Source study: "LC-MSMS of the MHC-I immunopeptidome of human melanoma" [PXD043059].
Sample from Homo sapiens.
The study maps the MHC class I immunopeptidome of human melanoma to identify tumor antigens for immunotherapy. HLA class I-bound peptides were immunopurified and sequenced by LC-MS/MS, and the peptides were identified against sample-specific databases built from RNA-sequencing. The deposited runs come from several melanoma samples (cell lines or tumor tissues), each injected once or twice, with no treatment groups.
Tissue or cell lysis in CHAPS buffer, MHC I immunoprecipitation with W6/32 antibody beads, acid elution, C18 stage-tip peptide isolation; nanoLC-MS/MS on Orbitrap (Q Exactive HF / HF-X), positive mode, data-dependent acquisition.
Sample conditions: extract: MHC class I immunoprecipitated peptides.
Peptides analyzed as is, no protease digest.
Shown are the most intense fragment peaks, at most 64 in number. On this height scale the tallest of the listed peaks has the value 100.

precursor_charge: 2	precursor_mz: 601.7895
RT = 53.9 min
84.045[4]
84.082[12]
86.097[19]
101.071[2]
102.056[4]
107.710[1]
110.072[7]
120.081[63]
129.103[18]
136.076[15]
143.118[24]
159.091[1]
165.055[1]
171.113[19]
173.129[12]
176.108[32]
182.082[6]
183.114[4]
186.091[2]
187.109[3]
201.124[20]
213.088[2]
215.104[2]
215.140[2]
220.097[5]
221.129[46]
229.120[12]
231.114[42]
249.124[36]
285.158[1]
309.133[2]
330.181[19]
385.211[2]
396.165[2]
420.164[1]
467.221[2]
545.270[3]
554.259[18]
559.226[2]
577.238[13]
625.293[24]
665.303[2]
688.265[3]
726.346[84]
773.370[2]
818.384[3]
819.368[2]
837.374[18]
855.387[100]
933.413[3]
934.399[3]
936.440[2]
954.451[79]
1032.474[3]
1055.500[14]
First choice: FTVETASREY, probability 99%
Modifications: none
Chemical formula: C53H79N13O19
Calculated mass: 1201.5615 Da
Precursor mass error: +2.4 ppm
Explained intensity: 76%
Bonds covered: 8 of 9
Taxon: Homo sapiens
Precursor neutral mass: 1201.564 Da
Stretches of unproven order: R8-E9
Peak assignments:
84.045[4] = immonium E-H2O
84.082[12] = unassigned
86.097[19] = unassigned
101.071[2] = unassigned
102.056[4] = immonium E
107.710[1] = unassigned
110.072[7] = unassigned
120.081[63] = immonium F
129.103[18] = unassigned
136.076[15] = immonium Y
143.118[24] = unassigned
159.091[1] = unassigned
165.055[1] = unassigned
171.113[19] = unassigned
173.129[12] = internal TV-CO
176.108[32] = unassigned
182.082[6] = y(1)
183.114[4] = internal TV-H2O
186.091[2] = unassigned
187.109[3] = unassigned
201.124[20] = internal TV
213.088[2] = unassigned
215.104[2] = unassigned
215.140[2] = unassigned
220.097[5] = unassigned
221.129[46] = a(2)
229.120[12] = internal VE
231.114[42] = b(2)-H2O
249.124[36] = b(2)
285.158[1] = unassigned
309.133[2] = unassigned
330.181[19] = b(3)-H2O
385.211[2] = unassigned
396.165[2] = unassigned
420.164[1] = unassigned
467.221[2] = y(3)
545.270[3] = unassigned
554.259[18] = y(4)
559.226[2] = unassigned
577.238[13] = unassigned
625.293[24] = y(5)
665.303[2] = unassigned
688.265[3] = unassigned
726.346[84] = y(6)
773.370[2] = unassigned
818.384[3] = unassigned
819.368[2] = unassigned
837.374[18] = y(7)-H2O
855.387[100] = y(7)
933.413[3] = unassigned
934.399[3] = unassigned
936.440[2] = y(8)-H2O
954.451[79] = y(8)
1032.474[3] = unassigned
1055.500[14] = y(9)